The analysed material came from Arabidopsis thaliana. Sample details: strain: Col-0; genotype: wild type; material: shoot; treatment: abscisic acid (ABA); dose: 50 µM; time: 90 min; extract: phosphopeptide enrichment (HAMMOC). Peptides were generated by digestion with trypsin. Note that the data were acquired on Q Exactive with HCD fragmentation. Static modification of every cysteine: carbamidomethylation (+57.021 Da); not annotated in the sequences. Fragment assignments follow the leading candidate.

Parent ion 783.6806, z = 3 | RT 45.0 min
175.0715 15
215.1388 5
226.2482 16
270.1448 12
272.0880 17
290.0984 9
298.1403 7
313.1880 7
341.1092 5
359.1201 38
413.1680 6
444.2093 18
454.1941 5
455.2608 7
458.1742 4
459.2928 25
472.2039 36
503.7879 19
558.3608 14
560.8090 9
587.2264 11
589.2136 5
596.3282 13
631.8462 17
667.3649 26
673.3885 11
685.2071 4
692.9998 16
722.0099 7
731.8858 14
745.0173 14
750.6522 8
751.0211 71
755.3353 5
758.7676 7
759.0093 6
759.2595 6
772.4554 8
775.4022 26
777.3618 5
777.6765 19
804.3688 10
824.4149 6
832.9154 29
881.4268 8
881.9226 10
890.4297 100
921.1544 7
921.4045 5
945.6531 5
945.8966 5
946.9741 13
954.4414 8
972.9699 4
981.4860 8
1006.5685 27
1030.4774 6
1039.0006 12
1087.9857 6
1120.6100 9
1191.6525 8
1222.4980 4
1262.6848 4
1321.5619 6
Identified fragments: 890.4297 (y(17)++); 751.0211 (parent-H3PO4+++); 359.1201 (b(4)-H3PO4+); 472.2039 (b(5)-H3PO4+); 832.9154 (y(16)++); 1006.5685 (y(9)+); 775.4022 (y(15)++); 667.3649 (y(13)++); 459.2928 (y(4)+); 503.7879 (y(9)++); 777.6765 (parent-H2O+++); 272.0880 (b(3)-H2O+); 631.8462 (y(12)++); 175.0715 (b(2)+); 558.3608 (y(5)+); 731.8858 (y(14)++); 596.3282 (y(11)++); 946.9741 (y(18)++); 1039.0006 (y(20)-H3PO4++); 673.3885 (y(6)+); 587.2264 (b(6)-H3PO4+); 881.9226 (y(17)-NH3++); 560.8090 (y(10)++); 290.0984 (b(3)+); 1120.6100 (y(10)+); 772.4554 (y(7)+); 981.4860 (y(19)-H3PO4++); 1191.6525 (y(11)+); 881.4268 (y(17)-H2O++); 455.2608 (y(8)++); 313.1880 (internal PSK); 1030.4774 (y(19)++); 1087.9857 (y(20)++); 1262.6848 (y(12)+); 685.2071 (b(6)+)
Putative peptide: SSDS[+79.9663]IDDSEAAANPHVDVPSKK (confidence 0.99)
Calculated mass: 2348.0169 Da
Error: +1.3 ppm
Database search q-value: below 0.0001
Precursor neutral mass: 2348.020 Da